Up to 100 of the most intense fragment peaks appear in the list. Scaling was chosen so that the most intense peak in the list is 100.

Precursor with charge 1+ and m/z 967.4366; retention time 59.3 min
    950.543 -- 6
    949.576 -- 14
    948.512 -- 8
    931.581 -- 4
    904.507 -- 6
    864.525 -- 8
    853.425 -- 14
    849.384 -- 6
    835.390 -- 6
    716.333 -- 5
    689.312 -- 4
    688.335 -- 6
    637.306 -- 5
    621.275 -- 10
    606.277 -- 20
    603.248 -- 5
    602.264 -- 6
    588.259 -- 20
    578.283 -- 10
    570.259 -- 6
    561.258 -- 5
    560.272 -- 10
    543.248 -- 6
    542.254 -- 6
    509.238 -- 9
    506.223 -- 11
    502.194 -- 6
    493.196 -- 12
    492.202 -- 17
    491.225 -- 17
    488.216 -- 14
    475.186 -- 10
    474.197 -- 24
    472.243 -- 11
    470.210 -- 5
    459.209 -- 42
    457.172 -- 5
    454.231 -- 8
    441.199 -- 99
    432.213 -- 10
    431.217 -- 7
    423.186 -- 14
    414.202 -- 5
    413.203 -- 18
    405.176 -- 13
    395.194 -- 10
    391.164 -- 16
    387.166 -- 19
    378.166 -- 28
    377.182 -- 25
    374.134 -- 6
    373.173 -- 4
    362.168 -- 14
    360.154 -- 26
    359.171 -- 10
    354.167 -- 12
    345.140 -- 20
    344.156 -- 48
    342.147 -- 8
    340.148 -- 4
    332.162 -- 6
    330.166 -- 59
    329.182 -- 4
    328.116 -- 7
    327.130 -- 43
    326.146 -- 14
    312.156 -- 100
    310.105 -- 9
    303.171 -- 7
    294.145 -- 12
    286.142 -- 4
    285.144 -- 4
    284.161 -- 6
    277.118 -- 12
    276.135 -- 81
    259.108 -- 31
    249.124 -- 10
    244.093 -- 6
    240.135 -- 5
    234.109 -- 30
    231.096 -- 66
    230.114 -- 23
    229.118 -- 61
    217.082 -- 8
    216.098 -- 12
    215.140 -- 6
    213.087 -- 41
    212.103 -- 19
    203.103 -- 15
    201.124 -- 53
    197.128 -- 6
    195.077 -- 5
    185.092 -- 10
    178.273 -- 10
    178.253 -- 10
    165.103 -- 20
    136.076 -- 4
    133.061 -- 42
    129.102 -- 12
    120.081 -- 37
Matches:
1. DLTEFQTN | 99%
PTMs: none
Calculated mass: 966.4294 Da
Precursor error: -0.1 ppm
Share of listed intensity explained: 41%
Bond coverage: 6 of 7
Peak identities: 133.06 y1 +N, 234.11 y2 +T, 362.17 y3 +Q, 509.24 y4 +F, 229.12 b2 +DL, 330.17 b3 +T, 459.21 b4 +E, 606.28 b5 +F, 835.39 b7 +QT, 216.10 y2-H2O, 344.16 y3-H2O, 491.23 y4-H2O, 441.20 b4-H2O, 716.33 b6-H2O, 201.12 a2, 431.22 a4, 578.28 a5, 359.17 internal-FQT-H2O, 360.15 internal-TEF-H2O, 377.18 internal-FQT, 378.17 internal-TEF, 387.17 internal-EFQ-H2O, 405.18 internal-EFQ, 506.22 internal-TEFQ, 120.08 Imm-F

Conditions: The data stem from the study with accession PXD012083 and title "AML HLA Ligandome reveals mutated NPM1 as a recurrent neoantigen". In terms of species, the sample is from Homo sapiens. Experimental condition: clinical group: acute myeloid leukemia; extract: HLA-bound peptides (immunoprecipitation). The spectra come from peptides that were not subjected to protease digestion. MS2 fragmentation method: HCD.